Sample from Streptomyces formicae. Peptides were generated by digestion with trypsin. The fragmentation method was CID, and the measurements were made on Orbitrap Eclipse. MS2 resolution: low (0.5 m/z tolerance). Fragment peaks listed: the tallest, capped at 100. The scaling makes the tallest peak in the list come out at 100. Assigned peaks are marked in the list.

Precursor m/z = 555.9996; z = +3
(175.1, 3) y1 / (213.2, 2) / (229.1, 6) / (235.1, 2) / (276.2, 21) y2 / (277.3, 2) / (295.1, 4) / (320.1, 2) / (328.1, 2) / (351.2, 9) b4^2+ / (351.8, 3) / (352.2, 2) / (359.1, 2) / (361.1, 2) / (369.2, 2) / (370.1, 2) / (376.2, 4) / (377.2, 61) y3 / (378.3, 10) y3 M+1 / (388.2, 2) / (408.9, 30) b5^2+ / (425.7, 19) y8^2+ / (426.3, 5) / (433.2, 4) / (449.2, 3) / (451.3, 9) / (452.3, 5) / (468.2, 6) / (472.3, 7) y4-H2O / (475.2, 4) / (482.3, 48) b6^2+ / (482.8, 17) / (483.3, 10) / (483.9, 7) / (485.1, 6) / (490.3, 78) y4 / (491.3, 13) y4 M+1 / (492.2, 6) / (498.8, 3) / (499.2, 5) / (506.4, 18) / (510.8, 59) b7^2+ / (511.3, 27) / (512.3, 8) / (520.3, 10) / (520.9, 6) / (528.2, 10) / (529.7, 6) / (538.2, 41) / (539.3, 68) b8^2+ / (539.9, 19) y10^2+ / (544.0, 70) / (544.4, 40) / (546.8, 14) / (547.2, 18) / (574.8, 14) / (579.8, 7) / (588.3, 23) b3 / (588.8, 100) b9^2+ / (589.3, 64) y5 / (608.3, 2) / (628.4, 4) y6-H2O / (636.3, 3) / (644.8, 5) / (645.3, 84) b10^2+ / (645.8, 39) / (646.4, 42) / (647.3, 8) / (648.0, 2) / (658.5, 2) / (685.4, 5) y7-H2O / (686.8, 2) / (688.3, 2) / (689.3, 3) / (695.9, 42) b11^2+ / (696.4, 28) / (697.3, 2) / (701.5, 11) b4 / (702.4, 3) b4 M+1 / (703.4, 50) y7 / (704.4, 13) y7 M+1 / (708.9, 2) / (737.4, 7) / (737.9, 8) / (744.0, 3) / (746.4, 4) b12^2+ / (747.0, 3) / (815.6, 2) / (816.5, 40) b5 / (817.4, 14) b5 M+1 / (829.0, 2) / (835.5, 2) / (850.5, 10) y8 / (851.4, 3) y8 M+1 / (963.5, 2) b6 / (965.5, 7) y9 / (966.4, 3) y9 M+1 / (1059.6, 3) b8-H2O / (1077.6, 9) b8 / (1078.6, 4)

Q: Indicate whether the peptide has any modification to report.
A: Yes, the peptide bears a TMTpro tag on the N-terminus.

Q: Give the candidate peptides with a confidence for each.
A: (tmtpro)-GLILDFGGVLTTR, 99%

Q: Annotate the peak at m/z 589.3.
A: The ion y5 accounts for m/z 589.3: the last 5 residues (VLTTR), charge 1+.

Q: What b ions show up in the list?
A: b3, b4, b5, b6, b7, b8, b9, b10, b11 and b12.